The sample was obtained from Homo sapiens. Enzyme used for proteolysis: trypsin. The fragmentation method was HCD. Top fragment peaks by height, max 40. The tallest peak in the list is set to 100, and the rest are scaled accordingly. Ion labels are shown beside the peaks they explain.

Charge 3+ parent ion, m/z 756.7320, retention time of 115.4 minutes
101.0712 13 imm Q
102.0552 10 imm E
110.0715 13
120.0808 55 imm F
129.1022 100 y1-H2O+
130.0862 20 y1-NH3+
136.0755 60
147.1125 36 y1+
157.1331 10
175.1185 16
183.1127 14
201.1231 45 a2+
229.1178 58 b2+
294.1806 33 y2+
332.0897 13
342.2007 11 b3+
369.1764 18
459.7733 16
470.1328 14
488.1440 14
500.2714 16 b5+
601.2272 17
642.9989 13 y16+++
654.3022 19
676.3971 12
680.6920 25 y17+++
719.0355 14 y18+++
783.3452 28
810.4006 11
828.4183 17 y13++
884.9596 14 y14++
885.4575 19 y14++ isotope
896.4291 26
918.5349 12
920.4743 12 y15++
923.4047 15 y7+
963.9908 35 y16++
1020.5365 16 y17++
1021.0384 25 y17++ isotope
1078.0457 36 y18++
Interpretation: IDLSAIKIEFSKEQQDEFK
Assignment confidence: very high, 99%
Other contenders: none found
PTMs: none; Chemical formula: C102H162N24O34; Theoretical neutral mass: 2267.1685 Da; Mass error: +2.5 ppm; Matched intensity: 67%; Bond coverage: 9 of 18; Protein: Myosin light chain 1/3, skeletal muscle isoform (MYL1, P05976); Protein's organism: Homo sapiens; Residues the ladder does not order: K7-K12, E13-E17